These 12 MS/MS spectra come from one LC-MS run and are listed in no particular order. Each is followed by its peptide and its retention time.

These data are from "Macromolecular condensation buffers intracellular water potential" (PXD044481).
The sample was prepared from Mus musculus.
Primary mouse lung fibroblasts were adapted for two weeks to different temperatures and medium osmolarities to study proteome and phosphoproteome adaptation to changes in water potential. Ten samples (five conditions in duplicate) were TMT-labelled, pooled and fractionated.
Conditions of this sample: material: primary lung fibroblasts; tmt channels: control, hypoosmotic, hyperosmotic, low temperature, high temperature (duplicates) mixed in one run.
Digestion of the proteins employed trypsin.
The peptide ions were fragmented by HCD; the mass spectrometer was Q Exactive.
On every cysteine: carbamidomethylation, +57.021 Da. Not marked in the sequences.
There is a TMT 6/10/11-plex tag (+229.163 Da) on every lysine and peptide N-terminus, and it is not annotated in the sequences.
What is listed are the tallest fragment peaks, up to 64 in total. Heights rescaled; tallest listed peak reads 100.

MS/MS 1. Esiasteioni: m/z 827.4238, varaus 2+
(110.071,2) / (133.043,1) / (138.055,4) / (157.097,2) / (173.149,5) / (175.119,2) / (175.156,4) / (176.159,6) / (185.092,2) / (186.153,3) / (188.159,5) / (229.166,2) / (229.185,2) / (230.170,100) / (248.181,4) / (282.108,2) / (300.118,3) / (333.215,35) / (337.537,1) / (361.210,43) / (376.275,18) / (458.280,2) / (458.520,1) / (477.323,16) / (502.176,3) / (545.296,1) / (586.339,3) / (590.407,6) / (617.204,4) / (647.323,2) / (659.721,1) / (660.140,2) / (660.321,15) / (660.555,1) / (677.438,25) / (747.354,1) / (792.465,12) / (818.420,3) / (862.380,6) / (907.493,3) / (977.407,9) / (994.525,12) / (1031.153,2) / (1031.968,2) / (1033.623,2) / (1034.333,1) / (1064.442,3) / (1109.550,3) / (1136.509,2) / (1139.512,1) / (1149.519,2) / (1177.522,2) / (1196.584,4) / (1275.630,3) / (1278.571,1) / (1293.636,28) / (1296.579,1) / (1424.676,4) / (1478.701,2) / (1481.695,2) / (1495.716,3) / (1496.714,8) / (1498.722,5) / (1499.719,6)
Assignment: MPSDSDDSLTK
Estimated probability: 0.99
Alternatives: n/a
Fragment ions:
| m/z | ion |
|---|---|
| 157.097 | PS-CO internal |
| 185.092 | PS internal |
| 230.170 | whole tag |
| 282.108 | PSD-H2O internal |
| 300.118 | PSD internal |
| 333.215 | a(1) |
| 361.210 | b(1) |
| 376.275 | y(1) |
| 477.323 | y(2) |
| 502.176 | PSDSD internal |
| 545.296 | b(3) |
| 590.407 | y(3) |
| 617.204 | PSDSDD internal |
| 647.323 | y(10)^2+ |
| 660.321 | b(4) |
| 677.438 | y(4) |
| 747.354 | b(5) |
| 792.465 | y(5) |
| 818.420 | prec-H2O^2+ |
| 862.380 | b(6) |
| 907.493 | y(6) |
| 977.407 | b(7) |
| 994.525 | y(7) |
| 1064.442 | b(8) |
| 1109.550 | y(8) |
| 1177.522 | b(9) |
| 1196.584 | y(9) |
| 1275.630 | y(10)-H2O |
| 1278.571 | b(10) |
| 1293.636 | y(10) |
Recorded at 78.1 min

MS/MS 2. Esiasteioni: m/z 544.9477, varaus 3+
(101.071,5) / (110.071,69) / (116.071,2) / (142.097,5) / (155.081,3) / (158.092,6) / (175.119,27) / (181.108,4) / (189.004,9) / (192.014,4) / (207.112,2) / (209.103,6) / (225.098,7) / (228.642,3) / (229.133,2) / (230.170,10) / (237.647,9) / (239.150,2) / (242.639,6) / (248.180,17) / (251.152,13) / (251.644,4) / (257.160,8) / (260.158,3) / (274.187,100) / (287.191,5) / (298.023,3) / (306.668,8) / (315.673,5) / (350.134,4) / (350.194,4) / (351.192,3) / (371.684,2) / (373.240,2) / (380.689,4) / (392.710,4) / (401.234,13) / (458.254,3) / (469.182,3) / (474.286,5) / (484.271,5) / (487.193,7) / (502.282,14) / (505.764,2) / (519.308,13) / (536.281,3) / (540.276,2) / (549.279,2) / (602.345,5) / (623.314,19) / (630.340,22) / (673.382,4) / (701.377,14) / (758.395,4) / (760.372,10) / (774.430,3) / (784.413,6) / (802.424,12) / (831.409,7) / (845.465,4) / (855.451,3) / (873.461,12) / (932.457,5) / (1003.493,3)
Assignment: GNTQATAHSFDVR
Estimated probability: 0.99
Alternatives: n/a
Fragment ions:
| m/z | ion |
|---|---|
| 101.071 | imm Q |
| 110.071 | imm H |
| 158.092 | y(1)-NH3 |
| 175.119 | y(1) |
| 181.108 | AH-CO internal |
| 209.103 | AH internal |
| 225.098 | HS internal |
| 230.170 | whole tag |
| 257.160 | y(2)-NH3 |
| 274.187 | y(2) |
| 287.191 | b(1) |
| 350.134 | SFD internal |
| 371.684 | y(6)-H2O^2+ |
| 373.240 | a(2) |
| 380.689 | y(6)^2+ |
| 401.234 | b(2) |
| 474.286 | a(3) |
| 484.271 | b(3)-H2O |
| 487.193 | HSFD internal |
| 502.282 | b(3) |
| 505.764 | b(8)^2+ |
| 536.281 | y(4) |
| 540.276 | b(9)-H2O^2+ |
| 549.279 | b(9)^2+ |
| 602.345 | a(4) |
| 623.314 | y(5) |
| 630.340 | b(4) |
| 673.382 | a(5) |
| 701.377 | b(5) |
| 760.372 | y(6) |
| 774.430 | a(6) |
| 784.413 | b(6)-H2O |
| 802.424 | b(6) |
| 831.409 | y(7) |
| 845.465 | a(7) |
| 855.451 | b(7)-H2O |
| 873.461 | b(7) |
| 932.457 | y(8) |
| 1003.493 | y(9) |
Recorded at 54.4 min

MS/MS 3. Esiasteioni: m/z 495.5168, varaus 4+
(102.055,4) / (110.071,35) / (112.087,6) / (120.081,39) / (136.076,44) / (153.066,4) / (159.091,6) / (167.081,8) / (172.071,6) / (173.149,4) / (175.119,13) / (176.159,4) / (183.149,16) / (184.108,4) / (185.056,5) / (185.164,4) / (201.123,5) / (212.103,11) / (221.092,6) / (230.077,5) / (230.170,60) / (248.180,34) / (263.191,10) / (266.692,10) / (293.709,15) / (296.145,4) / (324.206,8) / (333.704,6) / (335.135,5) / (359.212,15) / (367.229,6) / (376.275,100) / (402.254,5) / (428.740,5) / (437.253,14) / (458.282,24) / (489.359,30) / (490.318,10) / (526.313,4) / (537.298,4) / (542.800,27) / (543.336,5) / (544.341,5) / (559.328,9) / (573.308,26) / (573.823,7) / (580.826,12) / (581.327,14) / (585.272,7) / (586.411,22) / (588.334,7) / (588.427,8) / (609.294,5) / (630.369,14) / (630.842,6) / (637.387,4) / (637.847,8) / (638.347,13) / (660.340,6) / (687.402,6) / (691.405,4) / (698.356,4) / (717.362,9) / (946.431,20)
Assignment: EVDSGNDIYGNPIK
Estimated probability: 0.99
Alternatives: n/a
Fragment ions:
| m/z | ion |
|---|---|
| 102.055 | imm E |
| 136.076 | imm Y |
| 230.170 | whole tag |
| 293.709 | y(3)^2+ |
| 335.135 | YGN internal |
| 359.212 | b(1) |
| 376.275 | y(1) |
| 458.282 | b(2) |
| 489.359 | y(2) |
| 573.308 | b(3) |
| 586.411 | y(3) |
| 660.340 | b(4) |
| 717.362 | b(5) |
| 946.431 | b(7) |
Recorded at 91.9 min

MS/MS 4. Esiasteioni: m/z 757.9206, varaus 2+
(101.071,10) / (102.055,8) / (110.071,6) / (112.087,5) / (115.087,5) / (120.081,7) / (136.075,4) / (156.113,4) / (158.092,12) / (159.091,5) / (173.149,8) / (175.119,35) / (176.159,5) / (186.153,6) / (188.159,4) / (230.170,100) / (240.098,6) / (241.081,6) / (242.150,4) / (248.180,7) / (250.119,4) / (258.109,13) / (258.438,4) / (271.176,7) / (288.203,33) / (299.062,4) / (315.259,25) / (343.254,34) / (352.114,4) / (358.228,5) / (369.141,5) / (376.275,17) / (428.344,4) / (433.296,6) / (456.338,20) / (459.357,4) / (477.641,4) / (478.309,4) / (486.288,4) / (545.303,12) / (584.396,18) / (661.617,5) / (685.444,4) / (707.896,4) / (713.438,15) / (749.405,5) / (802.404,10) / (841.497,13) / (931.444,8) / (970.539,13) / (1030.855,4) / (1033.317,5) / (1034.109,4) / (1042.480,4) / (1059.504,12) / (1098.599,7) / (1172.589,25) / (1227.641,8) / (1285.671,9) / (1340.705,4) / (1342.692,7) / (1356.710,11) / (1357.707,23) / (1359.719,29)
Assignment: LLQEQEQELR
Estimated probability: 0.99
Alternatives: n/a
Fragment ions:
| m/z | ion |
|---|---|
| 101.071 | imm Q |
| 102.055 | imm E |
| 112.087 | imm R-NH3 |
| 158.092 | y(1)-NH3 |
| 175.119 | y(1) |
| 230.170 | whole tag |
| 240.098 | QE-H2O internal |
| 242.150 | LQ internal |
| 258.109 | QE internal |
| 271.176 | y(2)-NH3 |
| 288.203 | y(2) |
| 315.259 | a(1) |
| 343.254 | b(1) |
| 428.344 | a(2) |
| 456.338 | b(2) |
| 545.303 | y(4) |
| 584.396 | b(3) |
| 685.444 | a(4) |
| 713.438 | b(4) |
| 749.405 | prec-NH3^2+ |
| 802.404 | y(6) |
| 841.497 | b(5) |
| 931.444 | y(7) |
| 970.539 | b(6) |
| 1042.480 | y(8)-NH3 |
| 1059.504 | y(8) |
| 1098.599 | b(7) |
| 1172.589 | y(9) |
| 1227.641 | b(8) |
Recorded at 85.8 min

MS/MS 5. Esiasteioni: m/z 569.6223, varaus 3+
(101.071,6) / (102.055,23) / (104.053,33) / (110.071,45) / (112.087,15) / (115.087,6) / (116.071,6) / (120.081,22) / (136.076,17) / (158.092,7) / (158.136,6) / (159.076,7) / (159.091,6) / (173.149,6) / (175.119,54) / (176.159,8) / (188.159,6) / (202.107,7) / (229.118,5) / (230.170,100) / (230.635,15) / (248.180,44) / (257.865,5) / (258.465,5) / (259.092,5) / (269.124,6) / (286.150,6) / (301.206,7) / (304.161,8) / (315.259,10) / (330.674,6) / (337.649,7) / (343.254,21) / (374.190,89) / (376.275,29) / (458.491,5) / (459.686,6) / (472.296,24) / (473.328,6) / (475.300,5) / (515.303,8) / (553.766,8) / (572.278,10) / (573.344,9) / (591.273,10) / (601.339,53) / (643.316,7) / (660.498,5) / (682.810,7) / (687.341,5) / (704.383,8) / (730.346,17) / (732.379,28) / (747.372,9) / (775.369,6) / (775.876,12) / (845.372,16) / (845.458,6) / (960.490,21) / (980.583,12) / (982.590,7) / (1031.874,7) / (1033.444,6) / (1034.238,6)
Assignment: IEEMLDSAERER
Estimated probability: 0.99
Alternatives: n/a
Fragment ions:
| m/z | ion |
|---|---|
| 102.055 | imm E |
| 104.053 | imm M |
| 112.087 | imm R-NH3 |
| 158.092 | y(1)-NH3 |
| 159.076 | SA internal |
| 175.119 | y(1) |
| 229.118 | LD internal |
| 230.170 | whole tag |
| 230.635 | y(3)^2+ |
| 259.092 | EE internal |
| 286.150 | y(2)-H2O |
| 304.161 | y(2) |
| 315.259 | a(1) |
| 330.674 | y(5)^2+ |
| 343.254 | b(1) |
| 374.190 | y(6)^2+ |
| 472.296 | b(2) |
| 553.766 | y(9)^2+ |
| 572.278 | y(4)-NH3 |
| 573.344 | a(3) |
| 601.339 | b(3) |
| 643.316 | y(5)-NH3 |
| 682.810 | y(11)^2+ |
| 704.383 | a(4) |
| 730.346 | y(6)-NH3 |
| 732.379 | b(4) |
| 747.372 | y(6) |
| 845.372 | y(7)-NH3 |
| 845.458 | b(5) |
| 960.490 | b(6) |
Recorded at 108.1 min

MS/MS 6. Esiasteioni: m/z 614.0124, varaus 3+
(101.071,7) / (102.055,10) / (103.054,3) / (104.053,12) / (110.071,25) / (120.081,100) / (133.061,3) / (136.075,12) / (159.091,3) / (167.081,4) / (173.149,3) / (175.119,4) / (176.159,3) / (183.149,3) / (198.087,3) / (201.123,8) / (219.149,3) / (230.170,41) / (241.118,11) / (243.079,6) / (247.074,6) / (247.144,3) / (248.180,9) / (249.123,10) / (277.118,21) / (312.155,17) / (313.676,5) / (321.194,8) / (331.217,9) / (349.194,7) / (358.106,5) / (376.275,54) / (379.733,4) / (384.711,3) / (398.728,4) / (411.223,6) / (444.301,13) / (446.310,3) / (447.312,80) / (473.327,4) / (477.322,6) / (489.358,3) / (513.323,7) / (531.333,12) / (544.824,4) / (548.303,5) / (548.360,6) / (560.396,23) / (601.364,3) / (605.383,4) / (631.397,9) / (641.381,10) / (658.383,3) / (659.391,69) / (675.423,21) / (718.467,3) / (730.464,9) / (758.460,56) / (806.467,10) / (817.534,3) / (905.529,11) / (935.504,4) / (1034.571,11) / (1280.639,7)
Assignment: TISQVFEMDIAK
Estimated probability: 0.99
Alternatives: n/a
Fragment ions:
| m/z | ion |
|---|---|
| 101.071 | imm Q |
| 102.055 | imm E |
| 104.053 | imm M |
| 120.081 | imm F |
| 201.123 | IS internal |
| 219.149 | VF-CO internal |
| 230.170 | whole tag |
| 247.074 | MD internal |
| 247.144 | VF internal |
| 249.123 | FE-CO internal |
| 277.118 | FE internal |
| 331.217 | b(1) |
| 376.275 | y(1) |
| 444.301 | b(2) |
| 447.312 | y(2) |
| 513.323 | b(3)-H2O |
| 531.333 | b(3) |
| 560.396 | y(3) |
| 631.397 | a(4) |
| 641.381 | b(4)-H2O |
| 659.391 | b(4) |
| 675.423 | y(4) |
| 730.464 | a(5) |
| 758.460 | b(5) |
| 806.467 | y(5) |
| 905.529 | b(6) |
| 935.504 | y(6) |
| 1034.571 | b(7) |
| 1280.639 | b(9) |
Recorded at 141.2 min

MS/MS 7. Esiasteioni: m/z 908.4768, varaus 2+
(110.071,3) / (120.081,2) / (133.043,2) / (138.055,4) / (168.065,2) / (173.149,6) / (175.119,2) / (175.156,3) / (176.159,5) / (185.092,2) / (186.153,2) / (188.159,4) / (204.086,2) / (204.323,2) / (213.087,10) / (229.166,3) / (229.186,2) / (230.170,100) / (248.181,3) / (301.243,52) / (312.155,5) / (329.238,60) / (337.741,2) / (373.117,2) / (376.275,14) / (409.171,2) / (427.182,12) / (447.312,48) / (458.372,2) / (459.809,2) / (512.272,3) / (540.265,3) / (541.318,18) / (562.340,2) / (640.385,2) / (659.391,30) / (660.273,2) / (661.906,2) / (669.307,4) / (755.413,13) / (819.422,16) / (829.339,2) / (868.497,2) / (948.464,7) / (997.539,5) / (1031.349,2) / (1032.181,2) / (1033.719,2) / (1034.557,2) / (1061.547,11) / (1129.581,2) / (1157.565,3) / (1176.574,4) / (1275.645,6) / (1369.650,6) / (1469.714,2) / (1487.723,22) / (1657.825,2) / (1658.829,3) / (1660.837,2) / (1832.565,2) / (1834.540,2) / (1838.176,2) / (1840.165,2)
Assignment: VPDVDLECPDAK
Estimated probability: 0.99
Alternatives: n/a
Fragment ions:
| m/z | ion |
|---|---|
| 133.043 | imm C(cam) |
| 185.092 | PD-CO internal |
| 213.087 | PD internal |
| 230.170 | whole tag |
| 301.243 | a(1) |
| 312.155 | PDV internal |
| 329.238 | b(1) |
| 373.117 | CPD internal |
| 376.275 | y(1) |
| 427.182 | PDVD internal |
| 447.312 | y(2) |
| 540.265 | PDVDL internal |
| 541.318 | b(3) |
| 562.340 | y(3) |
| 640.385 | b(4) |
| 659.391 | y(4) |
| 669.307 | PDVDLE internal |
| 755.413 | b(5) |
| 819.422 | y(5) |
| 868.497 | b(6) |
| 948.464 | y(6) |
| 997.539 | b(7) |
| 1061.547 | y(7) |
| 1129.581 | a(8) |
| 1157.565 | b(8) |
| 1176.574 | y(8) |
| 1275.645 | y(9) |
| 1369.650 | b(10) |
| 1469.714 | y(11)-H2O |
| 1487.723 | y(11) |
Recorded at 101.9 min

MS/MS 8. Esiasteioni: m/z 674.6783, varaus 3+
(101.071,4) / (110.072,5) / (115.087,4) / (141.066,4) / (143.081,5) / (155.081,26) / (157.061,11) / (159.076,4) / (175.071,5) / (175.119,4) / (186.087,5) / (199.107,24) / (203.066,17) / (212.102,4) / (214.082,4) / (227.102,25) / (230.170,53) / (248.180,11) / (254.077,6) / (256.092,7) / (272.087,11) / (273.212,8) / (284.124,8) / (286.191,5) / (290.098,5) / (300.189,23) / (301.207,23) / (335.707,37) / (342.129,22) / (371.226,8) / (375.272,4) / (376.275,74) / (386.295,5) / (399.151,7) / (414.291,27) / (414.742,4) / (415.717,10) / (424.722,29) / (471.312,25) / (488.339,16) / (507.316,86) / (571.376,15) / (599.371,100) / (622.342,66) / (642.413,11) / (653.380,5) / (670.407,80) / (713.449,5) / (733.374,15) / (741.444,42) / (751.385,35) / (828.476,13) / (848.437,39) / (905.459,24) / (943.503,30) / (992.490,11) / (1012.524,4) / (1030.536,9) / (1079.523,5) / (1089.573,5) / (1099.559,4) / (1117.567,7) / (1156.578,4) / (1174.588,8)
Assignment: ALGQAASDSSGPEDMK
Estimated probability: 0.99
Alternatives: n/a
Fragment ions:
| m/z | ion |
|---|---|
| 101.071 | imm Q |
| 115.087 | AA-CO internal |
| 141.066 | AS-H2O internal |
| 143.081 | AA internal |
| 155.081 | GP internal |
| 157.061 | SS-H2O internal |
| 159.076 | AS internal |
| 175.071 | SS internal |
| 186.087 | GQ internal |
| 199.107 | PE-CO internal |
| 203.066 | SD internal |
| 227.102 | PE internal |
| 230.170 | whole tag |
| 272.087 | SDS-H2O internal |
| 273.212 | a(1) |
| 284.124 | GPE internal |
| 290.098 | SDS internal |
| 301.207 | b(1) |
| 342.129 | PED internal |
| 376.275 | y(1) |
| 386.295 | a(2) |
| 399.151 | GPED internal |
| 414.291 | b(2) |
| 415.717 | y(5)-H2O^2+ |
| 424.722 | y(5)^2+ |
| 471.312 | b(3) |
| 507.316 | y(2) |
| 571.376 | a(4) |
| 599.371 | b(4) |
| 622.342 | y(3) |
| 642.413 | a(5) |
| 653.380 | b(5)-NH3 |
| 670.407 | b(5) |
| 713.449 | a(6) |
| 733.374 | y(4)-H2O |
| 741.444 | b(6) |
| 751.385 | y(4) |
| 828.476 | b(7) |
| 848.437 | y(5) |
| 905.459 | y(6) |
| 943.503 | b(8) |
| 992.490 | y(7) |
| 1012.524 | b(9)-H2O |
| 1030.536 | b(9) |
| 1079.523 | y(8) |
| 1089.573 | a(10) |
| 1099.559 | b(10)-H2O |
| 1117.567 | b(10) |
| 1156.578 | b(11)-H2O |
| 1174.588 | b(11) |
Recorded at 77.9 min

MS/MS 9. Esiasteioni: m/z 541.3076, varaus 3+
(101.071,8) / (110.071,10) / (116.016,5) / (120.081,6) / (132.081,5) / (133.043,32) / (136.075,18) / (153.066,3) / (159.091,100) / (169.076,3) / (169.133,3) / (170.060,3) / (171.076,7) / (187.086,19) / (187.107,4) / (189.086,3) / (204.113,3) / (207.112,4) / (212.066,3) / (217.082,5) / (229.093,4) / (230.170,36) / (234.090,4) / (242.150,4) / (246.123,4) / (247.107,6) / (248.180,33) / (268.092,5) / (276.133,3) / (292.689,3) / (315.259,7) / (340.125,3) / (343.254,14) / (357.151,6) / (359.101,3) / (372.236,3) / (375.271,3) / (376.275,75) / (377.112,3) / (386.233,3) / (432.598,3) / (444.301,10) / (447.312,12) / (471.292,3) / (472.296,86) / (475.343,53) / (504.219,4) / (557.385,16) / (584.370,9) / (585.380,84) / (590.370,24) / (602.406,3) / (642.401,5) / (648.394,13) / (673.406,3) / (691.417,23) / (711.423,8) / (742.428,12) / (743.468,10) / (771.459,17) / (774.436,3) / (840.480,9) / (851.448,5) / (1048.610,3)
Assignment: LELWCTDVK
Estimated probability: 0.99
Alternatives: n/a
Fragment ions:
| m/z | ion |
|---|---|
| 133.043 | imm C(cam) |
| 159.091 | imm W |
| 189.086 | TD-CO internal |
| 217.082 | TD internal |
| 230.170 | whole tag |
| 315.259 | a(1) |
| 343.254 | b(1) |
| 359.101 | CTD-H2O internal |
| 376.275 | y(1) |
| 377.112 | CTD internal |
| 444.301 | a(2) |
| 472.296 | b(2) |
| 475.343 | y(2) |
| 557.385 | a(3) |
| 585.380 | b(3) |
| 590.370 | y(3) |
| 673.406 | y(4)-H2O |
| 691.417 | y(4) |
| 743.468 | a(4) |
| 771.459 | b(4) |
| 851.448 | y(5) |
Recorded at 137.4 min

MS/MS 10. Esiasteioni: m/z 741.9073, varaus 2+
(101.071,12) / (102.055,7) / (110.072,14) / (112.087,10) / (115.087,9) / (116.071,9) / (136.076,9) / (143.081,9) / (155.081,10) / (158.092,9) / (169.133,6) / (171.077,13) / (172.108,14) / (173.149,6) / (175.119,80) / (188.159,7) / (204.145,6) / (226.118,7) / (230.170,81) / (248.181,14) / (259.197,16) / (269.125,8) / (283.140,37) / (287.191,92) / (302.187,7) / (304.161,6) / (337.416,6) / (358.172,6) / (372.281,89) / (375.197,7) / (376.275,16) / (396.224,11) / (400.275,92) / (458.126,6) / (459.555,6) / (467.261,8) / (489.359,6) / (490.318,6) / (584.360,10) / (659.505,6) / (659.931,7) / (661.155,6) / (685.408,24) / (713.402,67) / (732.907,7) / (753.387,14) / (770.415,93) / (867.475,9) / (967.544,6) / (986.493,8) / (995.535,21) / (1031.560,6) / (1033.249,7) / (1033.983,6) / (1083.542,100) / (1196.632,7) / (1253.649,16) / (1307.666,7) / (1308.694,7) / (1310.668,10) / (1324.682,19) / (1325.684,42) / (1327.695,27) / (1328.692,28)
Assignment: GLPSEPGQLAER
Estimated probability: 0.99
Alternatives: n/a
Fragment ions:
| m/z | ion |
|---|---|
| 101.071 | imm Q |
| 102.055 | imm E |
| 112.087 | imm R-NH3 |
| 155.081 | PG internal |
| 158.092 | y(1)-NH3 |
| 175.119 | y(1) |
| 230.170 | whole tag |
| 259.197 | a(1) |
| 283.140 | PGQ internal |
| 287.191 | b(1) |
| 304.161 | y(2) |
| 358.172 | y(3)-NH3 |
| 372.281 | a(2) |
| 375.197 | y(3) |
| 396.224 | PGQL internal |
| 400.275 | b(2) |
| 467.261 | PGQLA internal |
| 584.360 | b(4) |
| 685.408 | a(5) |
| 713.402 | b(5) |
| 732.907 | prec-H2O^2+ |
| 753.387 | y(7)-NH3 |
| 770.415 | y(7) |
| 867.475 | b(7) |
| 967.544 | a(8) |
| 986.493 | y(9) |
| 995.535 | b(8) |
| 1083.542 | y(10) |
| 1196.632 | y(11) |
| 1308.694 | b(11) |
Recorded at 78.5 min

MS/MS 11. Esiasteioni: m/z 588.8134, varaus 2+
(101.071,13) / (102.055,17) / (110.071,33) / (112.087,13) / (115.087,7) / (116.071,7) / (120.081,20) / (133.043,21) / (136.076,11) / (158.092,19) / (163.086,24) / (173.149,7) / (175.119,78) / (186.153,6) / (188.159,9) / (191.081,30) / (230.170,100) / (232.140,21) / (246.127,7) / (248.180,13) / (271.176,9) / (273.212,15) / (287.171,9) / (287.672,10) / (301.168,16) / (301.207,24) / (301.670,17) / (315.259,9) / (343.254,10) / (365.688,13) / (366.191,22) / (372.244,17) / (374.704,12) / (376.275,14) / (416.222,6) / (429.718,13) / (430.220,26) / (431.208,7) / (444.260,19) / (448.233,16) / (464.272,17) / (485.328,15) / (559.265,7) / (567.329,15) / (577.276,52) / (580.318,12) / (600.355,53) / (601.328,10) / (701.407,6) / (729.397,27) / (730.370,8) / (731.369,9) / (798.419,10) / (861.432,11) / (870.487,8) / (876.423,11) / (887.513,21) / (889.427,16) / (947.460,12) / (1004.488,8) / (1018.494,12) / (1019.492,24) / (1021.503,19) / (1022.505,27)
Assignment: AALDECLR
Estimated probability: 0.99
Alternatives: n/a
Fragment ions:
| m/z | ion |
|---|---|
| 102.055 | imm E |
| 112.087 | imm R-NH3 |
| 133.043 | imm C(cam) |
| 158.092 | y(1)-NH3 |
| 175.119 | y(1) |
| 230.170 | whole tag |
| 271.176 | y(2)-NH3 |
| 273.212 | a(1) |
| 301.207 | b(1) |
| 372.244 | b(2) |
| 430.220 | y(3)-H2O |
| 431.208 | y(3)-NH3 |
| 448.233 | y(3) |
| 485.328 | b(3) |
| 559.265 | y(4)-H2O |
| 577.276 | y(4) |
| 600.355 | b(4) |
| 701.407 | a(5) |
| 729.397 | b(5) |
| 861.432 | a(6) |
| 876.423 | y(7) |
| 889.427 | b(6) |
Recorded at 71.7 min

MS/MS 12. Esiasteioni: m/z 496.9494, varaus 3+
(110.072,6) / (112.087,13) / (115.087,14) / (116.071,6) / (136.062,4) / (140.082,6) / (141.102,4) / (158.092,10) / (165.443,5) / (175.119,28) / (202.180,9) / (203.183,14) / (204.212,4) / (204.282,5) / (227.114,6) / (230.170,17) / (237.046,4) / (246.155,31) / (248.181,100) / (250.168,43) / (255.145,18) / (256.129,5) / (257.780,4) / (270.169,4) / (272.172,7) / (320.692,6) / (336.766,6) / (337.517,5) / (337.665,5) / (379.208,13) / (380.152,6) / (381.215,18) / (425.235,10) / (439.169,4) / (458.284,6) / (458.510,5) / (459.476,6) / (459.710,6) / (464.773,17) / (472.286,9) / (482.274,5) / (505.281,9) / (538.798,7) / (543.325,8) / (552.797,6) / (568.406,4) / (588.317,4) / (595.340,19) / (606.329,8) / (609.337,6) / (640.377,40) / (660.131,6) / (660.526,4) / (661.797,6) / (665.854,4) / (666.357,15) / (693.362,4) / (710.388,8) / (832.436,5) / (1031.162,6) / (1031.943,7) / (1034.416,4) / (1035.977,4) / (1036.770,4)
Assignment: TSSTSRPASLPR
Estimated probability: 0.99
Alternatives: n/a
Fragment ions:
| m/z | ion |
|---|---|
| 112.087 | imm R-NH3 |
| 158.092 | y(1)-NH3 |
| 175.119 | y(1) |
| 230.170 | whole tag |
| 255.145 | y(2)-NH3 |
| 256.129 | PAS internal |
| 272.172 | y(2) |
| 320.692 | y(6)^2+ |
| 425.235 | b(6)^2+ |
| 472.286 | y(4) |
| 505.281 | b(3) |
| 543.325 | y(5) |
| 552.797 | b(9)^2+ |
| 588.317 | b(4)-H2O |
| 606.329 | b(4) |
| 609.337 | b(10)^2+ |
| 640.377 | y(6) |
| 693.362 | b(5) |
| 832.436 | b(6)-NH3 |
Recorded at 43.6 min